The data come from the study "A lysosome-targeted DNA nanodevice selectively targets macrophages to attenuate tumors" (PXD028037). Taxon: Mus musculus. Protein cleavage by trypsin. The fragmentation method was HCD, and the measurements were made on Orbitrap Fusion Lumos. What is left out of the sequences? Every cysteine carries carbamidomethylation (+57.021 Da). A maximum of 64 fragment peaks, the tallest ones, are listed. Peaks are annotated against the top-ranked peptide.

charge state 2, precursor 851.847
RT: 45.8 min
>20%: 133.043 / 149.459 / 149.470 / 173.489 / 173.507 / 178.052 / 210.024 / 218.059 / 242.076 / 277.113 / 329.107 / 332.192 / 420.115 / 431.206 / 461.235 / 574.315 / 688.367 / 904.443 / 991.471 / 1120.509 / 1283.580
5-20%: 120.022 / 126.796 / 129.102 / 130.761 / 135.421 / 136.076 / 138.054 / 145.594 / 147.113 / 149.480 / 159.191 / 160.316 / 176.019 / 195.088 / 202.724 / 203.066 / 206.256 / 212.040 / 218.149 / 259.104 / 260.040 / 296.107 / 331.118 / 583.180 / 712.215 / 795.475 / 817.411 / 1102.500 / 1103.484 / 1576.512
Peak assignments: 147.113 y1 +K; 218.149 y2 +A; 332.192 y3 +N; 461.235 y4 +E; 574.315 y5 +L; 688.367 y6 +N; 817.411 y7 +E; 904.443 y8 +S; 991.471 y9 +S; 1120.509 y10 +E; 1283.580 y11 +Y; 203.066 b2 +DS; 420.115 b4 +GC; 583.180 b5 +Y; 712.215 b6 +E; 129.102 y1-H2O; 1102.500 y10-H2O; 1103.484 y10-NH3; 242.076 b3-H2O; 218.059 int GC; 133.043 immonium C(cam); 136.076 immonium Y
Sequence: DSGCYESSENLENAK
ID confidence: confident
Chemical formula: C67H103N19O31S
Calculated mass: 1701.6788 Da
Taxon: Mus musculus
Measured neutral mass: 1701.679 Da